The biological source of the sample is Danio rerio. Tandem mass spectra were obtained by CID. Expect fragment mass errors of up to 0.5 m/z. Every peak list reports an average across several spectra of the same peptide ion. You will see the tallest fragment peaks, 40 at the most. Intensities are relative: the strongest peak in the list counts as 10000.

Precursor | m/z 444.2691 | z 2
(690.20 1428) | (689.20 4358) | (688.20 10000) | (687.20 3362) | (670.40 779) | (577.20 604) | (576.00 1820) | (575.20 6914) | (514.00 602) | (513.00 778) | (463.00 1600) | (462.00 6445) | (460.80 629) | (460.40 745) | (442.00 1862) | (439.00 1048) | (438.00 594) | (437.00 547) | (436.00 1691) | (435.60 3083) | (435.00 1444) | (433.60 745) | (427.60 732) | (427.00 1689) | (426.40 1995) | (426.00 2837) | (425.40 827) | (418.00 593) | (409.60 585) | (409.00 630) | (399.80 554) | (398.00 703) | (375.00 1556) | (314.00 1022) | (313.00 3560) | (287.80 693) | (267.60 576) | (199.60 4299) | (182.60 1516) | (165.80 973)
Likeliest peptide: AQLLSSLR (very high)
Intensity explained: 53% | Bond coverage: 4 of 7 | Residues whose order the peaks leave open: A1-Q2, S6-R8
Fragment annotation: 313.00 b3, 375.00 y3, 398.00 a4, 409.00 b4-NH3, 426.00 b4, 435.00 p-H2O++, 462.00 y4, 463.00 y4 isotope, 513.00 b5, 575.20 y5, 688.20 y6, 689.20 y6 isotope